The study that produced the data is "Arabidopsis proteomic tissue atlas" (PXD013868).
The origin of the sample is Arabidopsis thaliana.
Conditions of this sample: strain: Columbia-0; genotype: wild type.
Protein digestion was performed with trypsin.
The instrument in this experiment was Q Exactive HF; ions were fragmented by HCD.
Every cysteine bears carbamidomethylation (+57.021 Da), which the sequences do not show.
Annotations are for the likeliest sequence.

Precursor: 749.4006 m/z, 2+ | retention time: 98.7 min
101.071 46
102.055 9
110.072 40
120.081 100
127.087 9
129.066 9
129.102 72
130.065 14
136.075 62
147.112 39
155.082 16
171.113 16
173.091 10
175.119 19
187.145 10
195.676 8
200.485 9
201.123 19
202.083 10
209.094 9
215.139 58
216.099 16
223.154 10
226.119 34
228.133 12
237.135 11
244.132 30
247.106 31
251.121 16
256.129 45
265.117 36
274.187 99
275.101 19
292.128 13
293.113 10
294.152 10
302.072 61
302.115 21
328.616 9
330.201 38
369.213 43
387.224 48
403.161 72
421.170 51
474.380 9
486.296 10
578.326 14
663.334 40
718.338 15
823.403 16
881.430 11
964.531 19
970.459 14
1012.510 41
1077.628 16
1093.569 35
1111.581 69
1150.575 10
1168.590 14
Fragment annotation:
immonium Q	101.071
a1	102.055
immonium H	110.072
int(GP-CO)	127.087
immonium Y	136.075
int(GP)	155.082
y2-H2O	215.139
int(GPT)	256.129
a2	265.117
b2-H2O	275.101
int(YQ)	292.128
b2	293.113
y3	330.201
y4-H2O	369.213
y4	387.224
b3-H2O	403.161
b3	421.170
y5	486.296
b8	1012.510
y10	1077.628
b9-H2O	1093.569
b9	1111.581
b10-H2O	1150.575
b10	1168.590
Call: EYQIIDHLVGPTL, confident
Modified residues: none | Explained intensity: 49% | Cleavages seen: 5 of 12 | Termini: one end was not made by the enzyme | Stretches of unproven order: E1-Y2, I4-L8, P11-L13